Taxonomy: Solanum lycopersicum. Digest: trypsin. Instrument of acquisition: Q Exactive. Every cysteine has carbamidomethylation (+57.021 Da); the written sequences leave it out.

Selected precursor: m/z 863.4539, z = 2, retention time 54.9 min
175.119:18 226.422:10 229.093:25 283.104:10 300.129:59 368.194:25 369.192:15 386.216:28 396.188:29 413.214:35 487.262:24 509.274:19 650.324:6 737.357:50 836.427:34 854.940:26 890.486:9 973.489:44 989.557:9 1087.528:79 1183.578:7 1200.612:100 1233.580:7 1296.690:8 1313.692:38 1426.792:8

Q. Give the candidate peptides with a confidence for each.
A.
#1 NGGALIINHVSYTPNR (99%)

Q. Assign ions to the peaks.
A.
m/z 175.119: y1
m/z 386.216: y3
m/z 487.262: y4
m/z 650.324: y5
m/z 737.357: y6
m/z 836.427: y7
m/z 973.489: y8
m/z 1087.528: y9
m/z 1200.612: y10
m/z 1313.692: y11
m/z 1426.792: y12
m/z 229.093: b3
m/z 300.129: b4
m/z 413.214: b5
m/z 890.486: b9
m/z 989.557: b10
m/z 369.192: y3-NH3
m/z 1183.578: y10-NH3
m/z 283.104: b4-NH3
m/z 396.188: b5-NH3
m/z 509.274: b6-NH3
m/z 854.940: prec-NH3 2+